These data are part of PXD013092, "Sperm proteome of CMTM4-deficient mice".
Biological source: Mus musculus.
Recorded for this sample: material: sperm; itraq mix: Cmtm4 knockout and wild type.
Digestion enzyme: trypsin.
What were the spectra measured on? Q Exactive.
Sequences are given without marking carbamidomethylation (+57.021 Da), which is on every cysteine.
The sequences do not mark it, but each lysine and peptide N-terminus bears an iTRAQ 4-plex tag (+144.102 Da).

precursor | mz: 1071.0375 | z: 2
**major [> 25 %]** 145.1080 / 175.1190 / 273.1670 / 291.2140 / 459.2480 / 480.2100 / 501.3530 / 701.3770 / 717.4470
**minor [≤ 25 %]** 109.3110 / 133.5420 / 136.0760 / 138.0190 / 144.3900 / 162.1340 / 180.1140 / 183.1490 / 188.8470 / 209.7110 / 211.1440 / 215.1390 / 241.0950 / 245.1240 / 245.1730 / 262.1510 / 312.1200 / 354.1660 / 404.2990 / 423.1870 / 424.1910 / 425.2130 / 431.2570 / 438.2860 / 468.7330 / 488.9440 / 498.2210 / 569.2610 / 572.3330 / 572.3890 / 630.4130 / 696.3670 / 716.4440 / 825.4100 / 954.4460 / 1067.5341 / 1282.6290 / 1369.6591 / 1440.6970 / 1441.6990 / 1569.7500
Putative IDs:
1. QWLEASSQLEEASIYSR: 0.99
Monoisotopic mass: 2140.0558 Da
Explained intensity: 49%
Species: Mus musculus
Measured neutral mass: 2140.060 Da
Residues whose order the peaks leave open: S7-Q8, A12-I14
Marked peaks:
136.0760 → immonium Y
145.1080 → whole tag
175.1190 → y1
245.1240 → y2-NH3
245.1730 → a1
262.1510 → y2
273.1670 → b1
425.2130 → y3
431.2570 → a2
459.2480 → b2
572.3330 → b3
696.3670 → y6
701.3770 → b4
825.4100 → y7
954.4460 → y8
1067.5341 → y9
1282.6290 → y11
1369.6591 → y12
1440.6970 → y13
1441.6990 → y13 13C
1569.7500 → y14